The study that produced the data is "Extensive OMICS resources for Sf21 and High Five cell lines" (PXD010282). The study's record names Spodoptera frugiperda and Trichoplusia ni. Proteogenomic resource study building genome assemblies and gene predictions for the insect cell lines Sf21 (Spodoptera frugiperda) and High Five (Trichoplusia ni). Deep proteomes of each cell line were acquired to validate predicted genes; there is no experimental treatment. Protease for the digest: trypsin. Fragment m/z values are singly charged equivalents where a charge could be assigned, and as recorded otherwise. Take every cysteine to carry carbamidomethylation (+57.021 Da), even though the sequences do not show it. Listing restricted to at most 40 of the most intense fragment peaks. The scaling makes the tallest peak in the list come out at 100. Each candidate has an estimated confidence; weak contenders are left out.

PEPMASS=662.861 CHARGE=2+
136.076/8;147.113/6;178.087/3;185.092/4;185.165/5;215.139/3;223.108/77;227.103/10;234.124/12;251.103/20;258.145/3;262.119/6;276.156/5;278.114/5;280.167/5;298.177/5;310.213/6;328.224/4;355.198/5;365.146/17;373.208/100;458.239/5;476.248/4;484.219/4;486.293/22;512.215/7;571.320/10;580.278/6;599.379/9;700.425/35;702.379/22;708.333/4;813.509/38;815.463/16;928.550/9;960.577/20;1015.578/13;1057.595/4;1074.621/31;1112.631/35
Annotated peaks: immonium Y at 136.076 | y1 at 147.113 | internal LT at 215.139 | a2 at 223.108 | internal PE at 227.103 | internal NF-CO at 234.124 | b2 at 251.103 | y2-H2O at 258.145 | internal NF at 262.119 | y2 at 276.156 | internal YN at 278.114 | internal LTL-H2O at 310.213 | internal LTL at 328.224 | y3-H2O at 355.198 | b3 at 365.146 | y3 at 373.208 | internal NFLT at 476.248 | a4 at 484.219 | y4 at 486.293 | b4 at 512.215 | y5 at 599.379 | y6 at 700.425 | b6-H2O at 708.333 | y7 at 813.509 | y8 at 960.577 | y9-NH3 at 1057.595 | y9 at 1074.621
Best candidate: SYNFLTLLPEK (confident, 99%)
Calculated mass: 1323.7075 Da
Explained intensity: 77%
Bond coverage: 9 of 10
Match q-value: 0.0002
From protein: Uncharacterized protein LOC113503217 isoform X1 (LOC113503217, A0A7E5WJJ8)
Organism: Trichoplusia ni
Precursor neutral mass: 1323.707 Da
Order not shown by the fragments: S1-Y2